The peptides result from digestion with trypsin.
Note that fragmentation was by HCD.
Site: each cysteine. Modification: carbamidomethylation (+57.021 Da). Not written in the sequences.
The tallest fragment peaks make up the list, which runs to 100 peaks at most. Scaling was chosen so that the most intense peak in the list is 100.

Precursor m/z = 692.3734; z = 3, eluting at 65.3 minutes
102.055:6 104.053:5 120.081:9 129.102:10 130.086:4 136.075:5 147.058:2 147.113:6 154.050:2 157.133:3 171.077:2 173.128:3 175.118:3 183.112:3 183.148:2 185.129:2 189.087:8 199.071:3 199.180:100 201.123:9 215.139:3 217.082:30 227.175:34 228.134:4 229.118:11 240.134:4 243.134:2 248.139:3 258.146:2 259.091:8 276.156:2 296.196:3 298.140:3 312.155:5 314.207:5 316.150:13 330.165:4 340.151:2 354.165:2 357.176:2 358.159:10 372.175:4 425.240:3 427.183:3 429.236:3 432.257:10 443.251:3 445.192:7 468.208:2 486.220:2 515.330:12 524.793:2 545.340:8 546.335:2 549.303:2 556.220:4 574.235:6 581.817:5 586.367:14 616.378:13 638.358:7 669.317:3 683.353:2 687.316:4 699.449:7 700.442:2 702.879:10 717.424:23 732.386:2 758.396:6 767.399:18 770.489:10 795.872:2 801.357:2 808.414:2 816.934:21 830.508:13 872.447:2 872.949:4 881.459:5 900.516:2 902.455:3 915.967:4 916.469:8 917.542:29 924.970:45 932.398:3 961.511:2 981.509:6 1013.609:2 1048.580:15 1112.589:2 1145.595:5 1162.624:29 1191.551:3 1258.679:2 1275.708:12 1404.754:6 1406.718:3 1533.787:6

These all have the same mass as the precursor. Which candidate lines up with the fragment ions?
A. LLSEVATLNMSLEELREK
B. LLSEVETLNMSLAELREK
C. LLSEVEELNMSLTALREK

C, peptide LLSEVEELNMSLTALREK. Looking at matched b and y ions, we get 13 for A, 15 for B and 25 for C.

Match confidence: 0.99
Matched peaks: 199.18 -> a2, 924.97 -> y16²⁺, 227.18 -> b2, 217.08 -> int SE, 1162.62 -> y10, 917.54 -> y8, 717.42 -> y6, 816.93 -> y14²⁺, 767.40 -> y13²⁺, 1048.58 -> y9, 316.15 -> int SEV, 616.38 -> y5, 830.51 -> y7, 1275.71 -> y11, 229.12 -> int EV, 702.88 -> y12²⁺, 358.16 -> int EVE, 129.10 -> y1-H2O, 432.26 -> y3, 201.12 -> int LS, 189.09 -> int SE-CO, 545.34 -> y4, 259.09 -> int EE, 916.47 -> y16-H2O²⁺ M+1, 445.19 -> int SEVE, 638.36 -> y11²⁺, 1404.75 -> y12, 981.51 -> y17²⁺, 147.11 -> y1, 1533.79 -> y13, 758.40 -> y13-H2O²⁺, 102.06 -> imm. E, 312.16 -> int LSE-H2O, 104.05 -> imm. M, 881.46 -> y15²⁺, 581.82 -> y10²⁺, 1145.60 -> y10-NH3, 314.21 -> b3, 915.97 -> y16-H2O²⁺, 330.17 -> int LSE, 228.13 -> int LN, 872.95 -> y15-NH3²⁺, 130.09 -> y1-NH3, 372.18 -> int EEL, 183.11 -> int LS-H2O, 199.07 -> int SE-H2O, 425.24 -> b4-H2O, 173.13 -> int LS-CO, 429.24 -> int LSEV, 443.25 -> b4, 298.14 -> int SEV-H2O, 215.14 -> int LT, 296.20 -> b3-H2O, 157.13 -> int AL-CO, 185.13 -> int AL, 872.45 -> y15-H2O²⁺, 354.17 -> int EEL-H2O, 1258.68 -> y11-NH3, 243.13 -> int EL, 486.22 -> int EELN, 808.41 -> y14-NH3²⁺, 340.15 -> int EVE-H2O, 276.16 -> y2, 524.79 -> y9²⁺, 258.15 -> y2-H2O, 357.18 -> int ELN, 900.52 -> y8-NH3